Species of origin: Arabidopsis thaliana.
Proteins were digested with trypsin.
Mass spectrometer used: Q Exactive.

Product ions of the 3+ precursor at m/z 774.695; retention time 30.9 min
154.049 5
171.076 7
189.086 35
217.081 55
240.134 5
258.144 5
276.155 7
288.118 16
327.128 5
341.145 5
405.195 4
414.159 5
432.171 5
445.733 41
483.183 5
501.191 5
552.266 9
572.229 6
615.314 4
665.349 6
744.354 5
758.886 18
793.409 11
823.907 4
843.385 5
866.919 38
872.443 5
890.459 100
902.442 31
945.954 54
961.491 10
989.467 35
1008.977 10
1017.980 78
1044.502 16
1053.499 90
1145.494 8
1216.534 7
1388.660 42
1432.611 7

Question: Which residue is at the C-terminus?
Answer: Lysine (K)

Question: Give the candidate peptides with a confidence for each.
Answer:
#1 SEAGSSASEKPDQSAPGALFEEK | 99%

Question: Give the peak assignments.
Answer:
m/z 189.086: a2+
m/z 217.081: b2+
m/z 258.144: y2-H2O+
m/z 276.155: y2+
m/z 288.118: b3+
m/z 327.128: b4-H2O+
m/z 341.145: PDQ internal
m/z 405.195: y3+
m/z 414.159: b5-H2O+
m/z 432.171: b5+
m/z 445.733: y8++
m/z 501.191: b6-H2O+
m/z 552.266: y4+
m/z 572.229: b7-H2O+
m/z 615.314: PGALFE internal
m/z 665.349: y5+
m/z 758.886: y14++
m/z 793.409: y7+
m/z 866.919: y16++
m/z 872.443: y8-H2O+
m/z 890.459: y8+
m/z 902.442: y17++
m/z 945.954: y18++
m/z 961.491: y9+
m/z 989.467: y19++
m/z 1008.977: y20-H2O++
m/z 1017.980: y20++
m/z 1044.502: y21-H2O++
m/z 1053.499: y21++
m/z 1388.660: y13+
m/z 1432.611: b15+

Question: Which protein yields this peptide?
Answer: At2g44200/F6E13.34 (At2g44200, O64855), residues 100 to 122; the same sequence is also encoded elsewhere (other genes: 3).